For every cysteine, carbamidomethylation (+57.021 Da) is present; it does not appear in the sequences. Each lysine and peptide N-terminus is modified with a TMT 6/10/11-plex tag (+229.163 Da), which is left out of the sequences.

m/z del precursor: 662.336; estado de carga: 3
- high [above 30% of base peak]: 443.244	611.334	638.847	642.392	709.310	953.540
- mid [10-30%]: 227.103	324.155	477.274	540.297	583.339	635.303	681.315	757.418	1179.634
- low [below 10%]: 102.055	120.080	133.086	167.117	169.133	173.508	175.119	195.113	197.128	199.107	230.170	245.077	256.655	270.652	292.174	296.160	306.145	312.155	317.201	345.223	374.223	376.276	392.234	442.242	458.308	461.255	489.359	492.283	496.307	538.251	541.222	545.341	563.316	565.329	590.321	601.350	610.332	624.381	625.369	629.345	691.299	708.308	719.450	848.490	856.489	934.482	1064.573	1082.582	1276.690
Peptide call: SGS[Phospho]PAPPEPVDPSLGLR
Certainty: 99%
Modified residues: phosphorylation on S3; Bond coverage: 14 of 16; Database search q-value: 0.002; Neutral mass: 1983.986 Da; Order taken from the database: P4-A5, G15-L16
Annotation: 642.392 (y6), 443.244 (b3-H3PO4), 709.310 (b5), 638.847 (y12++), 953.540 (y9), 611.334 (b5-H3PO4), 681.315 (a5), 324.155 (internal PPE), 635.303 (internal PPEPVD), 1179.634 (y11), 757.418 (y7), 540.297 (b4-H3PO4), 477.274 (y9++), 227.103 (internal PE), 312.155 (internal PVD), 199.107 (internal PE-CO), 195.113 (internal PP), 169.133 (internal PV-CO), 1082.582 (y10), 541.222 (b3), 175.119 (y1), 934.482 (b8-H3PO4), 374.223 (b2), 590.321 (y11++), 230.170 (whole tag), 856.489 (y8), 197.128 (internal PV), 102.055 (immonium E), 317.201 (b1), 345.223 (y3), 1276.690 (y12), 624.381 (y6-H2O), 167.117 (internal PP-CO), 625.369 (y6-NH3), 538.251 (internal PEPVD), 545.341 (y5), 1064.573 (y10-H2O), 306.145 (internal PPE-H2O), 691.299 (b5-H2O), 458.308 (y4)

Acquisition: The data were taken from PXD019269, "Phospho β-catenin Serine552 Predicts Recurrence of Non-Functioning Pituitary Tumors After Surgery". The sample originates from Homo sapiens. Phosphoproteomic comparison of non-functioning pituitary neuroendocrine tumours grouped as non-invasive/non-recurrent, invasive and recurrent, aiming to find phosphorylation markers of recurrence after surgery. Tumour lysates were pooled per subgroup, TMT 4-plex labelled, combined, fractionated into 12 fractions and each fraction run in duplicate. Sample conditions: material: pituitary tumour tissue; clinical group: non-functioning pituitary tumour; extract: TiO2 phosphopeptide enrichment; tmt channels: non-invasive/non-recurrent (126), invasive (127, 129), recurrent (130); fraction: bRPLC fraction 5. Proteins were digested with trypsin. MS2 spectra: HCD, acquired on LTQ Orbitrap.